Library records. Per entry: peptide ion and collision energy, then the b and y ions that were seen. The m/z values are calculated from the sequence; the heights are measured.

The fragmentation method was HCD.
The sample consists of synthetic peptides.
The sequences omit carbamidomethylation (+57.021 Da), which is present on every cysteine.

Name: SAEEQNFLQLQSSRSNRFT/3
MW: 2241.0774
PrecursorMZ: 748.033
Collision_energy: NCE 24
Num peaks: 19
120.066 2 y1
159.076 41 b2
288.119 26 b3
417.162 15 b4
477.741 13 y8²⁺
541.771 16 y9²⁺
545.220 7 b5
598.313 31 y10²⁺
659.263 4 b6
662.342 50 y11²⁺
718.884 82 y12²⁺
792.418 56 y13²⁺
806.332 6 b7
849.440 100 y14²⁺
913.469 82 y15²⁺
919.416 2 b8
977.990 70 y16²⁺
1042.511 44 y17²⁺
1047.474 2 b9

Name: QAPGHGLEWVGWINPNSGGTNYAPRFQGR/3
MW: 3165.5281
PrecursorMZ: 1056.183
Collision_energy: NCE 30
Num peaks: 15
175.119 26 y1
297.156 15 b3
705.847 19 y13²⁺
811.395 42 y15²⁺
868.417 29 y16²⁺
924.959 25 y17²⁺
1046.509 100 y19²⁺
1075.532 14 b10
1096.043 54 y20²⁺
1189.083 42 y21²⁺
1253.604 38 y22²⁺
1310.146 28 y23²⁺
1330.641 29 b25²⁺
1338.657 85 y24²⁺
1484.224 20 y27²⁺

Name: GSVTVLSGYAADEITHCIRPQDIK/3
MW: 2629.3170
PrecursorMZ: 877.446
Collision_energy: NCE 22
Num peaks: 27
145.061 1 b2
147.113 2 y1
244.129 4 b3
260.197 15 y2
345.177 20 b4
444.245 24 b5
515.279 1 y8²⁺
557.329 14 b6
600.335 2 y5
634.332 1 y10²⁺
644.361 11 b7
701.383 3 b8
755.396 4 y12²⁺
812.909 5 y13²⁺
848.428 13 y14²⁺
883.946 20 y15²⁺
965.478 18 y16²⁺
993.989 65 y17²⁺
1037.505 89 y18²⁺
1094.047 100 y19²⁺
1121.547 2 b12
1143.581 28 y20²⁺
1166.610 3 y9
1186.071 13 b22²⁺
1194.105 20 y21²⁺
1242.613 2 b23²⁺
1243.639 2 y22²⁺

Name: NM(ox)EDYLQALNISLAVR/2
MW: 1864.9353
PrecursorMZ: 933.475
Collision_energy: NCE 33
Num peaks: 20
175.119 74 y1
262.086 58 b2
274.187 11 y2
345.224 22 y3
391.128 16 b3
458.309 11 y4
506.155 45 b4
545.341 45 y5
658.425 18 y6
669.218 14 b5
772.468 49 y7
782.303 7 b6
885.552 53 y8
956.589 96 y9
981.398 3 b8
1084.647 100 y10
1197.731 51 y11
1360.795 23 y12
1475.822 17 y13
1604.864 21 y14

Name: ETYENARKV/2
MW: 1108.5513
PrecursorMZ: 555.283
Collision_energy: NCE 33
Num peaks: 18
118.086 3 y1
231.098 20 b2
246.181 7 y2
294.185 4 y5²⁺
358.706 8 y6²⁺
394.161 4 b3
402.282 12 y3
440.238 54 y7²⁺
473.319 30 y4
490.762 29 y8²⁺
496.743 27 b8²⁺
523.203 2 b4
587.362 90 y5
716.405 100 y6
864.385 5 b7
879.468 93 y7
980.516 8 y8
992.480 4 b8

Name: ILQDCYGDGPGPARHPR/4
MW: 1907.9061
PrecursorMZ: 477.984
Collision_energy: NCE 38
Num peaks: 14
175.119 33 y1
227.175 17 b2
272.172 15 y2
355.234 4 b3
367.214 8 y6²⁺
395.725 17 y7²⁺
409.231 10 y3
444.252 22 y8²⁺
470.261 7 b4
472.762 100 y9²⁺
530.276 13 y10²⁺
558.786 39 y11²⁺
630.292 5 b5
640.318 5 y12²⁺

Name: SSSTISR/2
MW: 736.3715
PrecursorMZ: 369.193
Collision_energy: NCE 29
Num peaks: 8
175.071 29 b2
175.119 18 y1
238.645 2 y4²⁺
262.151 30 y2
375.235 39 y3
476.283 40 y4
563.315 100 y5
650.347 17 y6